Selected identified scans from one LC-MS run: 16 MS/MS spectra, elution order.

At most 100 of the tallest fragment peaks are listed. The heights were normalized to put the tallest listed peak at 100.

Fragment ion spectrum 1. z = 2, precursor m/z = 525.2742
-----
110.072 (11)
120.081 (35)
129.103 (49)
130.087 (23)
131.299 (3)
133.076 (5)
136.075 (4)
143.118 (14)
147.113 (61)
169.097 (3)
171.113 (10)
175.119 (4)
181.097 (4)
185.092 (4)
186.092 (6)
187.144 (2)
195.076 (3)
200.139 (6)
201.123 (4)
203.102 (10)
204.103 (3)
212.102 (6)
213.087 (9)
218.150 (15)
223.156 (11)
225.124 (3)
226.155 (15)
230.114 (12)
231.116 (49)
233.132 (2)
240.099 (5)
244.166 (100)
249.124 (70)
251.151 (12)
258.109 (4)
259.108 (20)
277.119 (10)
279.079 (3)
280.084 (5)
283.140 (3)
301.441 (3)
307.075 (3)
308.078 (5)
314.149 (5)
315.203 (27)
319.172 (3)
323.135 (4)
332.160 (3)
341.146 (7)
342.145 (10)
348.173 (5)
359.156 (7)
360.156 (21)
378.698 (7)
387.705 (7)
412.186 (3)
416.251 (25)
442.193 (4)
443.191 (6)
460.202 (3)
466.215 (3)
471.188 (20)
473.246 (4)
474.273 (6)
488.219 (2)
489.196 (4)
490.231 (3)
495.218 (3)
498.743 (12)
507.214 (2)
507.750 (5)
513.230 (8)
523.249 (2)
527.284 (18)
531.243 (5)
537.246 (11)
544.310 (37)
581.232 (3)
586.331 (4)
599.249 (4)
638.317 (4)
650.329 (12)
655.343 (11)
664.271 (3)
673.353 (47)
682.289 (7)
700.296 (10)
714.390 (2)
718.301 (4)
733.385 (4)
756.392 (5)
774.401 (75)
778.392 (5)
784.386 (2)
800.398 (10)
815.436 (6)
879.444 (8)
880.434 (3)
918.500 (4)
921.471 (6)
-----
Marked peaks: 175.119 y1+, 319.172 y3+, 466.215 y4+, 537.246 y5+, 650.329 y6+, 778.392 y7+, 879.444 y8+, 171.113 b2+, 473.246 y5-CH4SO+, 586.331 y6-CH4SO+, 714.390 y7-CH4SO+, 815.436 y8-CH4SO+, 143.118 a2+, 244.166 a3+
Top candidate: AVTQLAM[+15.9949]GSR [90%]

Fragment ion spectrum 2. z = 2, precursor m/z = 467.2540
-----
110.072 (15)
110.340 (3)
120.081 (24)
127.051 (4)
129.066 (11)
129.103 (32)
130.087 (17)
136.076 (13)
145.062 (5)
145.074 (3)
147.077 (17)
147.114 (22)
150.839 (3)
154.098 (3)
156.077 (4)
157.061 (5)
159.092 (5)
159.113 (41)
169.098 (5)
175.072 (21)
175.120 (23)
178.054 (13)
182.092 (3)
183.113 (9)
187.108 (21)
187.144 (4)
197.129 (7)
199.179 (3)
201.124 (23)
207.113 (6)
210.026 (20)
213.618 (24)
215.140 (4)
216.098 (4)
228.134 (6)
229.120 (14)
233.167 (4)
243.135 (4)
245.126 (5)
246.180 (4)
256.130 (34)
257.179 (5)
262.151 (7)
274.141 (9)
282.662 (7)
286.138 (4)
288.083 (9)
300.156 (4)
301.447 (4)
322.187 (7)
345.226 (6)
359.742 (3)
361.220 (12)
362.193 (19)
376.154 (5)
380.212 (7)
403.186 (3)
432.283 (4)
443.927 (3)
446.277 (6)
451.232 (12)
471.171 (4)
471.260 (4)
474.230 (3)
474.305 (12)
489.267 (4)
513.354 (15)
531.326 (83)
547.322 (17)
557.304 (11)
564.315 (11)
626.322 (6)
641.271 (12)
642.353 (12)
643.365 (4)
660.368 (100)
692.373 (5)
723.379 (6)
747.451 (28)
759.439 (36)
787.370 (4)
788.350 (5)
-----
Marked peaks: 175.120 y1+, 262.151 y2+, 361.220 y3+, 474.305 y4+, 531.326 y5+, 660.368 y6+, 759.439 y7+, 175.072 b2+, 274.141 b3+, 403.186 b4+, 245.126 y2-NH3+, 642.353 y6-H2O+, 157.061 b2-H2O+, 256.130 b3-H2O+, 147.077 a2+, 300.156 internal EGL
Top candidate: SSVEGLVSR [99%]

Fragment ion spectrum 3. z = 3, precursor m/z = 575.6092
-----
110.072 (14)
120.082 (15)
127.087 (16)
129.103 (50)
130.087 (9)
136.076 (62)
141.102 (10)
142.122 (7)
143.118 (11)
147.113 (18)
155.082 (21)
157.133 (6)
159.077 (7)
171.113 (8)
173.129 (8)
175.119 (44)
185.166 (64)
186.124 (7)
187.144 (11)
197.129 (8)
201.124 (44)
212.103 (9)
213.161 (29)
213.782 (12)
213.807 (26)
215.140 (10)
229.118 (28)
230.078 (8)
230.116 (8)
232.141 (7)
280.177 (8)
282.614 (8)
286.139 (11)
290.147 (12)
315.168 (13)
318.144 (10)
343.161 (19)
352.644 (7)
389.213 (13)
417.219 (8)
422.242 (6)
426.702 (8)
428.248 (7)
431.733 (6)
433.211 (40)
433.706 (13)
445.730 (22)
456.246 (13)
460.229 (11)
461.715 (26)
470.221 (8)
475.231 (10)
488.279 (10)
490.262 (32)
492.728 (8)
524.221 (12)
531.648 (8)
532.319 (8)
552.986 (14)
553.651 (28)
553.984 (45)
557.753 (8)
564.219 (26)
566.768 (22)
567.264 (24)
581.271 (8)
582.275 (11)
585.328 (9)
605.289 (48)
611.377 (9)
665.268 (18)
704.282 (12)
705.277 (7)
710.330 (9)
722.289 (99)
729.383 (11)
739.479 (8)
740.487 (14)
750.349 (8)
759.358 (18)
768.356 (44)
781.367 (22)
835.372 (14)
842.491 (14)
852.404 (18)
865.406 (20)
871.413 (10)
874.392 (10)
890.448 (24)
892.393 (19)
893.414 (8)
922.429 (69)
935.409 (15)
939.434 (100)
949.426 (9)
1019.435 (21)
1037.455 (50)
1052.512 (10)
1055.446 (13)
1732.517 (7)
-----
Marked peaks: 175.119 y1+, 290.147 y2+, 564.219 y4+, 282.614 y4++, 665.268 y5+, 722.289 y6+, 835.372 y7+, 892.393 y8+, 417.219 b6++, 890.448 b7+, 445.730 b7++, 704.282 y6-H2O+, 352.644 y6-H2O++, 1037.455 y9-H2O+, 110.072 immonium H, 136.076 immonium Y
Top candidate: KYHLQYGIGTC[+57.0215]NDR [99%]

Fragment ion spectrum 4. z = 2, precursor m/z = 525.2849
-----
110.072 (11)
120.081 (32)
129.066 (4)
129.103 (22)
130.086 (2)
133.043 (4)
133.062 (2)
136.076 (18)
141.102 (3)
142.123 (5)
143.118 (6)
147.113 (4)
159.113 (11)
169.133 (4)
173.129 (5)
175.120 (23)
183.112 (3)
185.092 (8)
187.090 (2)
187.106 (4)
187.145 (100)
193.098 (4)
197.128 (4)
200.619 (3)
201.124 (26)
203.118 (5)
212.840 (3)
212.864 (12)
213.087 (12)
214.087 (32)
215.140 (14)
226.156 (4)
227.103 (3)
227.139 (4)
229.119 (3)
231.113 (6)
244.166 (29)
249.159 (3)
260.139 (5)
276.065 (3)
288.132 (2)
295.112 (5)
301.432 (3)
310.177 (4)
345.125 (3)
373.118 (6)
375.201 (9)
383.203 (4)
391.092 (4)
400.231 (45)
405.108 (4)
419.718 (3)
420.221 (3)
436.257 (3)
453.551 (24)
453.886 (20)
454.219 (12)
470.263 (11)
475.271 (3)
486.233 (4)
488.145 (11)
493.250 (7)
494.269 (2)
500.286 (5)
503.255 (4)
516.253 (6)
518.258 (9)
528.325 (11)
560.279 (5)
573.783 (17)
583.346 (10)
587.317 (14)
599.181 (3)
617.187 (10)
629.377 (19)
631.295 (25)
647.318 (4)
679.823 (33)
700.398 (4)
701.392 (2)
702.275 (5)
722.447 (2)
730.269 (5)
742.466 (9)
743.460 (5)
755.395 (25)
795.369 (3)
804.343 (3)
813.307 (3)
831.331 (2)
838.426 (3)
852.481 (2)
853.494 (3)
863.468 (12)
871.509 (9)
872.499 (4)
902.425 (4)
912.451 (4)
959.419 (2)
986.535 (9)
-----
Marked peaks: 175.120 y1+, 500.286 y4+, 587.317 y5+, 700.398 y6+, 863.468 y7+, 187.106 b2+, 159.113 a2+, 136.076 immonium Y
Top candidate: SVYISPVER [90%]

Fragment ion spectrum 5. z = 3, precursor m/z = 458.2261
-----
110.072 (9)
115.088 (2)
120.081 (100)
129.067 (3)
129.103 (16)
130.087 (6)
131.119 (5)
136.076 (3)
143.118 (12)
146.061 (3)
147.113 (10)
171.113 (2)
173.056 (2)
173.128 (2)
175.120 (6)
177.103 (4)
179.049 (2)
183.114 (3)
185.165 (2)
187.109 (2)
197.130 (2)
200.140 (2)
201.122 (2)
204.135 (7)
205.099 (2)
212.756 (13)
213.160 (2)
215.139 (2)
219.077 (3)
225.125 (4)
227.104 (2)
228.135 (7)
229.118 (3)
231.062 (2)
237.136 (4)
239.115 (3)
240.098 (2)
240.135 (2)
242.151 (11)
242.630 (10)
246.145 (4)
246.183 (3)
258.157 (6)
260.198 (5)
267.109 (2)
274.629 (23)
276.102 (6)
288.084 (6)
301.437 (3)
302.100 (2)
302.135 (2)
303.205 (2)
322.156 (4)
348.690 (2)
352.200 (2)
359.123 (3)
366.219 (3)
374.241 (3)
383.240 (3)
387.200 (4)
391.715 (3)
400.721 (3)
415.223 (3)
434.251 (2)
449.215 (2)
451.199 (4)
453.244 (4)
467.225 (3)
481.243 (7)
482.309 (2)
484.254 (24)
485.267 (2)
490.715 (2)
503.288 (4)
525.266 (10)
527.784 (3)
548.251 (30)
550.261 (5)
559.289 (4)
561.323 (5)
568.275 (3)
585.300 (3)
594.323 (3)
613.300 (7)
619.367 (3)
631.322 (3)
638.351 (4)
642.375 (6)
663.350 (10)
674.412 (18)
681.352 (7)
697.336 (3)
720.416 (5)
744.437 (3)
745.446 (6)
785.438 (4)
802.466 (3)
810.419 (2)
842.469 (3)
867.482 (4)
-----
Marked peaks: 147.113 y1+, 246.183 y2+, 383.240 y3+, 482.309 y4+, 619.367 y5+, 720.416 y6+, 867.482 y7+, 434.251 y7++, 613.300 y11++, 205.099 b2+, 129.103 y1-H2O+, 130.087 y1-NH3+, 366.219 y3-NH3+, 352.200 y6-NH3++, 177.103 a2+, 288.084 internal GDD, 302.100 internal DDA, 359.123 internal GDDA, 110.072 immonium H, 120.081 immonium F
Top candidate: FGDDAFTHVHVK [99%]

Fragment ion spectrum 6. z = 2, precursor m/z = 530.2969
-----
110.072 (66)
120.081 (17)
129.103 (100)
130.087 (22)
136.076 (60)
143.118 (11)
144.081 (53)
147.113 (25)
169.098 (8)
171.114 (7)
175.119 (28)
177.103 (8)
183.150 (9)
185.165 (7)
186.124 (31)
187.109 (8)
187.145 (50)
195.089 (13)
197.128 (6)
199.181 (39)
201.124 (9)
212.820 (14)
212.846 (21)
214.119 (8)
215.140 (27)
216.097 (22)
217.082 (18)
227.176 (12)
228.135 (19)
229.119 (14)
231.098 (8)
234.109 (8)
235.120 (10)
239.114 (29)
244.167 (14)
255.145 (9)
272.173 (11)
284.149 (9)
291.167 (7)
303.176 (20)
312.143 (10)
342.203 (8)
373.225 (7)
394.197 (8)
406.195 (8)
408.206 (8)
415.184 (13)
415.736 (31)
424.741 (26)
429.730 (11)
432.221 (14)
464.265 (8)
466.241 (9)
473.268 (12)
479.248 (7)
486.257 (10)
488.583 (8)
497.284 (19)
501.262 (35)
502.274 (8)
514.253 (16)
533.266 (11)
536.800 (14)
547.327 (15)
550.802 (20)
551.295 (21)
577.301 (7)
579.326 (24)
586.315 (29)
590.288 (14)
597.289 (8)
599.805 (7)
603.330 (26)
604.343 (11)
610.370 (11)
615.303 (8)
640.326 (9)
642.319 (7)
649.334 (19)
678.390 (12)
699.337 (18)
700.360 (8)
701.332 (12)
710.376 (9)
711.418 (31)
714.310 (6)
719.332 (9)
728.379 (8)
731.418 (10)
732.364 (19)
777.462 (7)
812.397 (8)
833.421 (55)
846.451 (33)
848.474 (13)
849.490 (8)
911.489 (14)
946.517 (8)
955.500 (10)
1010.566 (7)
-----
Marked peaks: 175.119 y1+, 272.173 y2+, 603.330 y5+, 833.421 y7+, 227.176 b2+, 255.145 y2-NH3+, 408.206 y7-H2O++, 199.181 a2+
Top candidate: LLTETVMPR [90%]
Probable second peptide in the scan: LTVHLGEHNVAVEEGTEQR, charge 4, m/z 530.27; its peaks: 215.140 b2+, 432.221 y3+, 533.266 y4+, 590.288 y5+, 719.332 y6+

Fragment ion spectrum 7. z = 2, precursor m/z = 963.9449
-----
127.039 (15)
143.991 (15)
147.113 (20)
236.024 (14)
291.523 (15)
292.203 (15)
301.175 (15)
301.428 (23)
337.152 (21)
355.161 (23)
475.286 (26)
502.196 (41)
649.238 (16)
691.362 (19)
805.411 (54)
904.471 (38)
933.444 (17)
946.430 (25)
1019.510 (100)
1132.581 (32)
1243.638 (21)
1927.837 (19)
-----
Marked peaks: 147.113 y1+, 475.286 y5+, 691.362 y7+, 805.411 y8+, 904.471 y9+, 1019.510 y10+, 1132.581 y11+, 1243.638 y12-NH3+, 355.161 b4-H2O+, 502.196 b5-H2O+, 649.238 b6-H2O+
Top candidate: EGSVM[+15.9949]M[+15.9949]QIDVNTDTGGLK [90%]

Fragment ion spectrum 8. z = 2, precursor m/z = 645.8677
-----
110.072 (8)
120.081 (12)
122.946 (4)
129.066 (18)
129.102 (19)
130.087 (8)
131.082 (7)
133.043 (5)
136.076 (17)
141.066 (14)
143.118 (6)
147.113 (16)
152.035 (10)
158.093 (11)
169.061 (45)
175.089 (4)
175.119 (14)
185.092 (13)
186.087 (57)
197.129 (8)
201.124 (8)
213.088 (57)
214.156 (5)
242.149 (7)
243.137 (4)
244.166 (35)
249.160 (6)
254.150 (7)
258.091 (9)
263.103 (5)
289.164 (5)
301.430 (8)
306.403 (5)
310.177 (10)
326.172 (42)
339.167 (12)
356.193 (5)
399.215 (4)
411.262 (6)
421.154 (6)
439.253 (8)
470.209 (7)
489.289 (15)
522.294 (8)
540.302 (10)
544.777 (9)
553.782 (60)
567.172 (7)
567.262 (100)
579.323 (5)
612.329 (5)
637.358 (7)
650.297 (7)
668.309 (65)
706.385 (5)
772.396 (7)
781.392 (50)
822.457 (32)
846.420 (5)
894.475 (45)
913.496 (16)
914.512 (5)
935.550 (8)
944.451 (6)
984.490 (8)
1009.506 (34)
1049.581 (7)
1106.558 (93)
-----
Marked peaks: 175.119 y1+, 399.215 y3+, 612.329 y5+, 822.457 y7+, 935.550 y8+, 1049.581 y9+, 242.149 b2+, 356.193 b3+, 158.093 y1-NH3+, 339.167 b3-NH3+, 214.156 a2+, 637.358 parent-NH3++, 110.072 immonium H
Top candidate: QLNLPLNVHSR [90%]
Probable second peptide in the scan: GQPDLLTPC[+57.0215]YK, charge 2, m/z 646.32; its peaks: 147.113 y1+, 186.087 b2+, 310.177 y2+, 470.209 y3+, 567.262 y4+, 668.309 y5+, 781.392 y6+, 894.475 y7+, 1009.506 y8+, 1106.558 y9+

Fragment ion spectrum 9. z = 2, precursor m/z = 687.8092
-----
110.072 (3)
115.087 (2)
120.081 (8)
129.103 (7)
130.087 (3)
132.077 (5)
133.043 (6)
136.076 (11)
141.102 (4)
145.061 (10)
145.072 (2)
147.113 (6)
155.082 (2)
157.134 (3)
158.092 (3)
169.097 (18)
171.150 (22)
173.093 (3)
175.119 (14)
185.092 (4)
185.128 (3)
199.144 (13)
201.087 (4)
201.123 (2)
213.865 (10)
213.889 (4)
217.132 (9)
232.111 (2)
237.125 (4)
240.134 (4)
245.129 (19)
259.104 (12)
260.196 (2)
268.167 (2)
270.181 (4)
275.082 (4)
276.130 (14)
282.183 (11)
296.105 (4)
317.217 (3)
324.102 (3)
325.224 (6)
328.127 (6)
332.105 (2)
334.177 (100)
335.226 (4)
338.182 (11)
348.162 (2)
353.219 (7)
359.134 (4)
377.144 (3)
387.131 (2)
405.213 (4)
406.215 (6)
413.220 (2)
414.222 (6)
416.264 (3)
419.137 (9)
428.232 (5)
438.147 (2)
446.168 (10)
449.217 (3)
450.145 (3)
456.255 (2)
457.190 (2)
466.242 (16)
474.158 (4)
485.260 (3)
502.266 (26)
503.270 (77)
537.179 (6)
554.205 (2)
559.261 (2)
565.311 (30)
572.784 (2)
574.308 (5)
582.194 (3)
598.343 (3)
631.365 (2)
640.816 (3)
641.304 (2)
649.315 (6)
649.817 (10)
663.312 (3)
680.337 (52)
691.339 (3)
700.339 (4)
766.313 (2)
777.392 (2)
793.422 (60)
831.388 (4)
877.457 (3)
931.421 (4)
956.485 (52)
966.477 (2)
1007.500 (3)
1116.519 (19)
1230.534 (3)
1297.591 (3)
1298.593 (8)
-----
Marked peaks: 175.119 y1+, 338.182 y2+, 466.242 y3+, 565.311 y4+, 680.337 y5+, 793.422 y6+, 956.485 y7+, 1116.519 y8+, 145.061 b2+, 259.104 b3+, 419.137 b4+, 582.194 b5+, 158.092 y1-NH3+, 449.217 y3-NH3+, 663.312 y5-NH3+, 554.205 a5+, 332.105 internal GNC[+57.0215], 438.147 internal NC[+57.0215]Y, 133.043 immonium C(cam), 136.076 immonium Y
Top candidate: SGNC[+57.0215]YLDVQYR [99%]

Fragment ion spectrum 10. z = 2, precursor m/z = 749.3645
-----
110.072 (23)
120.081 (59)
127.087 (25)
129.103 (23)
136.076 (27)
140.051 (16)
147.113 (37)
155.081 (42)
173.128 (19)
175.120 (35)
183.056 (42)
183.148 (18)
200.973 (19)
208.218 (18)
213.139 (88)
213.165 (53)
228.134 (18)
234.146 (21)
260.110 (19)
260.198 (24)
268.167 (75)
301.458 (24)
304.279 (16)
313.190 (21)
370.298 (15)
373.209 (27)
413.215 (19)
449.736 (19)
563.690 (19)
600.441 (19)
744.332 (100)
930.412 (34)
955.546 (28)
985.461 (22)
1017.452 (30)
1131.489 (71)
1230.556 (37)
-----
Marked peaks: 147.113 y1+, 373.209 y3+, 744.332 y6+, 930.412 y7+, 1017.452 y8+, 1131.489 y9+, 1230.556 y10+, 155.081 b2+, 268.167 b3+, 129.103 y1-H2O+, 127.087 a2+
Top candidate: GPLVNSWPC[+57.0215]NPEK [99%]

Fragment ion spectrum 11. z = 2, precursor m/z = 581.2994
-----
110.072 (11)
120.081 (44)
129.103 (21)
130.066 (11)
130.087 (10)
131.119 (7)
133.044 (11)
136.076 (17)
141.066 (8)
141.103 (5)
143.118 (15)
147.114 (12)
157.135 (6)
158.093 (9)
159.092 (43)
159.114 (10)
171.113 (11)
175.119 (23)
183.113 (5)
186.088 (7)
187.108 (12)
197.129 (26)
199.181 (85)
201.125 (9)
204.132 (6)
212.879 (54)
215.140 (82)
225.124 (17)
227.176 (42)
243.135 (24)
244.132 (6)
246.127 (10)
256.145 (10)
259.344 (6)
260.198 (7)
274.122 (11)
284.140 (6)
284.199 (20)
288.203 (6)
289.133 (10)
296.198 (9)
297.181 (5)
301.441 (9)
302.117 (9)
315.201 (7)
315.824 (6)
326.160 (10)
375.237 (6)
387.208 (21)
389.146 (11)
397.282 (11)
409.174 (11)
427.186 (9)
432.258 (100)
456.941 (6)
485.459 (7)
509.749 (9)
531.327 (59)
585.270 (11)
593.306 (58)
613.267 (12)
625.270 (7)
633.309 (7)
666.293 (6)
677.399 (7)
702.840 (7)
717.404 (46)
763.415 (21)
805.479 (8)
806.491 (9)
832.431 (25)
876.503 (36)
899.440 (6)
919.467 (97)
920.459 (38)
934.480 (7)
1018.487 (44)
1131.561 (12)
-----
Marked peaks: 175.119 y1+, 288.203 y2+, 375.237 y3+, 432.258 y4+, 531.327 y5+, 717.404 y6+, 832.431 y7+, 919.467 y8+, 243.135 b2+, 158.093 y1-NH3+, 225.124 b2-H2O+, 427.186 b4-H2O+, 613.267 b5-H2O+, 215.140 a2+, 244.132 internal VGS, 389.146 internal SDW, 159.092 immonium W
Top candidate: ELSDWVGSLR [99%]

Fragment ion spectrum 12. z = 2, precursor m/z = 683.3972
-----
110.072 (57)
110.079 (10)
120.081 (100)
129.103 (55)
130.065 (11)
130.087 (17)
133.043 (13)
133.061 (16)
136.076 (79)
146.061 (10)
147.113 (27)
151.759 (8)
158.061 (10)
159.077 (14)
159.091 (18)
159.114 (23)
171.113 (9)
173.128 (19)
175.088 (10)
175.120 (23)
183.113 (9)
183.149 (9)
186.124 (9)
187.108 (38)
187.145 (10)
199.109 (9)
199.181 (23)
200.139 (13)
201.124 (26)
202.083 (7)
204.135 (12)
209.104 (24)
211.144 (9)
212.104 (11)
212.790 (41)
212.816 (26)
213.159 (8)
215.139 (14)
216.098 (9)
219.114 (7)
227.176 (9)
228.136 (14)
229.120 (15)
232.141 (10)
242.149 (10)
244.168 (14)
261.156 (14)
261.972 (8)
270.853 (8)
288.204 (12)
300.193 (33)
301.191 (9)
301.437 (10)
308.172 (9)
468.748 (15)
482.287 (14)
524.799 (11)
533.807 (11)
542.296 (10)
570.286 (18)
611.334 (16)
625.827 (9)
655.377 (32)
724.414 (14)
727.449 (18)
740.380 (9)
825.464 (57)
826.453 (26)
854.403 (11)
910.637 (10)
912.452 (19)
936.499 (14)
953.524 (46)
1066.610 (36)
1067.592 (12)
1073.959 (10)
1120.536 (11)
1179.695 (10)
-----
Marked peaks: 175.120 y1+, 288.204 y2+, 482.287 y4+, 611.334 y5+, 724.414 y6+, 825.464 y7+, 953.524 y8+, 1066.610 y9+, 533.807 y9++, 1179.695 y10+, 187.108 b2+, 300.193 b3+, 936.499 y8-NH3+, 468.748 y8-NH3++, 524.799 y9-H2O++, 159.114 a2+, 308.172 internal GHL, 110.072 immonium H
Top candidate: SVILQTLEGHLR [99%]

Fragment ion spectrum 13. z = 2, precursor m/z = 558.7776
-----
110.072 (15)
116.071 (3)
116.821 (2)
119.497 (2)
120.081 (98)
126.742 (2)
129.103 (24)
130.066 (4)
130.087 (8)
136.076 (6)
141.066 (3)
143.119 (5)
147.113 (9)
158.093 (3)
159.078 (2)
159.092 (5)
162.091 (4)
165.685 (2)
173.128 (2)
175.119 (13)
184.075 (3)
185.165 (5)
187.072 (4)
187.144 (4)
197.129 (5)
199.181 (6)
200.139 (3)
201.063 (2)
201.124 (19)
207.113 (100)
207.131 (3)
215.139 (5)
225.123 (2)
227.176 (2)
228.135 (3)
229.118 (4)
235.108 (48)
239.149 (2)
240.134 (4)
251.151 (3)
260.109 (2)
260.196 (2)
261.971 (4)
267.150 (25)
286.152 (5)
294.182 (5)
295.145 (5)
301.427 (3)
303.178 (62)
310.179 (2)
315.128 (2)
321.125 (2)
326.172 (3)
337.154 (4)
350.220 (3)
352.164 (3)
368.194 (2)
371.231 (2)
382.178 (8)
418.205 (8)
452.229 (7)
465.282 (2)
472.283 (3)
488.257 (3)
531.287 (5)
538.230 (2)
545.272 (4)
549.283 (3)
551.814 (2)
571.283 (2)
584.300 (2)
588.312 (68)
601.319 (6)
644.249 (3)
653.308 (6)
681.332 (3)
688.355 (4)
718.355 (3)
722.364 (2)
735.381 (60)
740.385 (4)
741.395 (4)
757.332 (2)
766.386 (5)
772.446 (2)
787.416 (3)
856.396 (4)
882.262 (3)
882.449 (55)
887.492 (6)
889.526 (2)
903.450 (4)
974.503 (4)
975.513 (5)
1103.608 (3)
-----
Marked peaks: 175.119 y1+, 303.178 y2+, 418.205 y3+, 531.287 y4+, 588.312 y5+, 735.381 y6+, 368.194 y6++, 882.449 y7+, 235.108 b2+, 382.178 b3+, 158.093 y1-NH3+, 286.152 y2-NH3+, 571.283 y5-NH3+, 718.355 y6-NH3+, 207.113 a2+, 201.124 internal ID-CO, 229.118 internal ID, 267.150 internal FF-CO, 295.145 internal FF, 352.164 internal FFG, 120.081 immonium F
Top candidate: SFFFGIDQR [99%]

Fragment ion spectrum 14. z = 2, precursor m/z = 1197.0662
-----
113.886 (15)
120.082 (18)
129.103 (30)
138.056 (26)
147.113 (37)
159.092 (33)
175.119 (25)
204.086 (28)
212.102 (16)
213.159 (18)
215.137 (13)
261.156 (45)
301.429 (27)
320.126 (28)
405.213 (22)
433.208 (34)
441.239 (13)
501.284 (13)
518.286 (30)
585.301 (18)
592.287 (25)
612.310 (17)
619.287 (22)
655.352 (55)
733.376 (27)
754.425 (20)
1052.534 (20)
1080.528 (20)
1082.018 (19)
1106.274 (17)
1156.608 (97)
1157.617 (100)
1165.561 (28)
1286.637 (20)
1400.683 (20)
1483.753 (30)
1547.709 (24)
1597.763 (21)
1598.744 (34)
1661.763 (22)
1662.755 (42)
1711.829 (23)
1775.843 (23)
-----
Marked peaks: 147.113 y1+, 261.156 y3+, 518.286 y6+, 655.352 y7+, 754.425 y8+, 1156.608 y12+, 1661.763 y16+, 320.126 b3+, 433.208 b4+, 619.287 b5+, 129.103 y1-H2O+, 1597.763 y16-CH4SO+, 405.213 a4+, 120.082 immonium F, 159.092 immonium W, 1157.617 y12+ 13C, 1662.755 y16+ 13C
Top candidate: FDGLWIDM[+15.9949]NEPASFVHGTVGGK [90%]

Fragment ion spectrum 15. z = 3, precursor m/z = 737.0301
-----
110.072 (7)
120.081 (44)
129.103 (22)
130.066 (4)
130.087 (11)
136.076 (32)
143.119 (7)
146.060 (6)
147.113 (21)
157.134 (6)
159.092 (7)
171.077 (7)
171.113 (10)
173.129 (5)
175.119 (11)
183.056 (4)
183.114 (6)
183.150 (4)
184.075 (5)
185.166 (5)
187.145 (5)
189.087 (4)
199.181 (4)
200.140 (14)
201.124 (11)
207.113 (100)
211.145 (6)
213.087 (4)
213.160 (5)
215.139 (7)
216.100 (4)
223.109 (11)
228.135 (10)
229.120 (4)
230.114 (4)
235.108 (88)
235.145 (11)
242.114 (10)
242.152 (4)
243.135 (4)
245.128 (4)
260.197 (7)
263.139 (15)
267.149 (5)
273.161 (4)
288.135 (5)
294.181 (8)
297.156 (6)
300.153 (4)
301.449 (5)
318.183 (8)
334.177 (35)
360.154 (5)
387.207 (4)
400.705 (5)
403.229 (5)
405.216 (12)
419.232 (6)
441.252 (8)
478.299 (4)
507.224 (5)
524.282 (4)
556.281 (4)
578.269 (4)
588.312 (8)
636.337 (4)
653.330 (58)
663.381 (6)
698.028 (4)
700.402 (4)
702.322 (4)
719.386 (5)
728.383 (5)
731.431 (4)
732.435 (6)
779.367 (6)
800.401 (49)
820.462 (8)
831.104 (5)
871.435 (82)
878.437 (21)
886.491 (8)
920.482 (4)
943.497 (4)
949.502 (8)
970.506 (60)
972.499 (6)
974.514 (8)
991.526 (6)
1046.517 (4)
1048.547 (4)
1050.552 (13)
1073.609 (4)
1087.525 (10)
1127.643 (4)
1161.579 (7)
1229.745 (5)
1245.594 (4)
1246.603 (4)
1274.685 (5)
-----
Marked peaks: 147.113 y1+, 260.197 y2+, 478.299 y4+, 820.462 y7+, 949.502 y8+, 1050.552 y9+, 728.383 y12++, 189.087 b2+, 129.103 y1-H2O+, 130.087 y1-NH3+, 171.077 b2-H2O+, 242.114 b3-H2O+, 120.081 immonium F, 136.076 immonium Y
Top candidate: STAISMYYELTENDLAFIK [90%]
Probable second peptide in the scan: LGEHNIDVLEGNEQFINAAK, charge 3, m/z 737.71; its peaks: 171.113 b2+, 403.229 y4+, 663.381 y6+, 779.367 b7+, 878.437 b8+, 920.482 y8+, 991.526 b9+

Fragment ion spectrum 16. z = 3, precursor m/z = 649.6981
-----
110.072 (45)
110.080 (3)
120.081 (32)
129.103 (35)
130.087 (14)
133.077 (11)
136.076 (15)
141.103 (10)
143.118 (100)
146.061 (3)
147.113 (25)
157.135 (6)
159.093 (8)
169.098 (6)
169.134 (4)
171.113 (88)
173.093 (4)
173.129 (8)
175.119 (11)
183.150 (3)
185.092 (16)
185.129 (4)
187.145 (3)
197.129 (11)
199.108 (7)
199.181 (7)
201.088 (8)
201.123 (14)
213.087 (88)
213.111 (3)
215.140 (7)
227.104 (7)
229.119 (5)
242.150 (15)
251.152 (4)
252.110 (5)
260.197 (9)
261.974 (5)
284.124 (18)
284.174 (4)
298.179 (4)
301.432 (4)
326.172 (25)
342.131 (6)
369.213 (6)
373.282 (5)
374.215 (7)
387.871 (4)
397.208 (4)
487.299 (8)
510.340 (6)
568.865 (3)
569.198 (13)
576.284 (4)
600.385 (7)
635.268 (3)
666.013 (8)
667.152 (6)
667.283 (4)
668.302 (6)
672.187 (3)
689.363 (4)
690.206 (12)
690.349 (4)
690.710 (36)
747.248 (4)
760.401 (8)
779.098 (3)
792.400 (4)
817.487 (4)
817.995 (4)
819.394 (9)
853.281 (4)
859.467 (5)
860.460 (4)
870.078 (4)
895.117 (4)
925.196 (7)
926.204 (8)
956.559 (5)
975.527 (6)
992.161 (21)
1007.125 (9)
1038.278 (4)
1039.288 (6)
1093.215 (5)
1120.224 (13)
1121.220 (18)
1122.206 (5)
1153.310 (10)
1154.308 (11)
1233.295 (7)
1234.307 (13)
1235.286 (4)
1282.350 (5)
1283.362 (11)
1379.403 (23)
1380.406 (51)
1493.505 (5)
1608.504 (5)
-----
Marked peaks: 147.113 y1+, 284.174 y2+, 576.284 y4+, 689.363 y5+, 760.401 y6+, 859.467 y7+, 975.527 b9+, 129.103 y1-H2O+, 130.087 y1-NH3+, 110.072 immonium H, 120.081 immonium F, 136.076 immonium Y
Top candidate: KLTPFM[+15.9949]LGALVALYEHK [90%]

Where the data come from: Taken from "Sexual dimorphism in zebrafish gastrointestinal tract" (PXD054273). Organism(s): Danio rerio. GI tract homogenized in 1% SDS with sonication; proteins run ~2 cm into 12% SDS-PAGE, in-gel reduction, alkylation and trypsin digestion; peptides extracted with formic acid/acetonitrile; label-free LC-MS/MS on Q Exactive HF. Recorded for this sample: material: gastrointestinal tract. Proteins were proteolysed with trypsin. MS2 spectra: HCD, acquired on Q Exactive HF.